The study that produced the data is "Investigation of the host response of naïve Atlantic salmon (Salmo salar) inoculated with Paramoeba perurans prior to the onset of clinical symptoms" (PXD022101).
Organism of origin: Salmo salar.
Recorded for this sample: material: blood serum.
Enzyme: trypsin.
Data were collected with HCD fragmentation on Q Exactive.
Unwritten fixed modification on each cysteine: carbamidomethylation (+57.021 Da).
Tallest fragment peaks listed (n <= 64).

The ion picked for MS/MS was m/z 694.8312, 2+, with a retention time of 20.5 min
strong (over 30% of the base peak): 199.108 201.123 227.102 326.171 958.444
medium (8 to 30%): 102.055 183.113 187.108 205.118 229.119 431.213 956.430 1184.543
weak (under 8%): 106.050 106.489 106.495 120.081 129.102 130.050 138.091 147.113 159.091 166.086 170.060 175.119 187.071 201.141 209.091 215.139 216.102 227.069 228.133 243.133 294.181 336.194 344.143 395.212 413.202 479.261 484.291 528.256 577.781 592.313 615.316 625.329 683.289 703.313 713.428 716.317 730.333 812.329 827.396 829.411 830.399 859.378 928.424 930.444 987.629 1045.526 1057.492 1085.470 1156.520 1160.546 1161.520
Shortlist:
1. VEDTDRLEPEVS - confident
Elemental formula: C57H93N15O25
Mass error: +0.8 ppm
Bonds covered: 8 of 11
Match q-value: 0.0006
Protein: Lectin (LOC106597314, A0A1S3QVR5)
Position in protein: 182-193
Protein's organism: Salmo salar
Measured neutral mass: 1387.648 Da
Termini: one end was not made by the enzyme
Residues whose order the peaks leave open: V1-E2, T4-R6
Fragment annotation: internal EP = 227.102, b(8) = 958.444, a(2) = 201.123, internal EP-CO = 199.108, internal PEV = 326.171, b(2) = 229.119, b(10) = 1184.543, y(2) = 205.118, y(4) = 431.213, y(2)-H2O = 187.108, imm(E) = 102.055, b(9)++ = 528.256, y(1) = 106.050, b(7) = 829.411, internal LE = 243.133, b(6) = 716.317, y(10) = 1160.546, internal LE-CO = 215.139, y(4)-H2O = 413.202, b(3) = 344.143, internal EP-H2O = 209.091, y(9) = 1045.526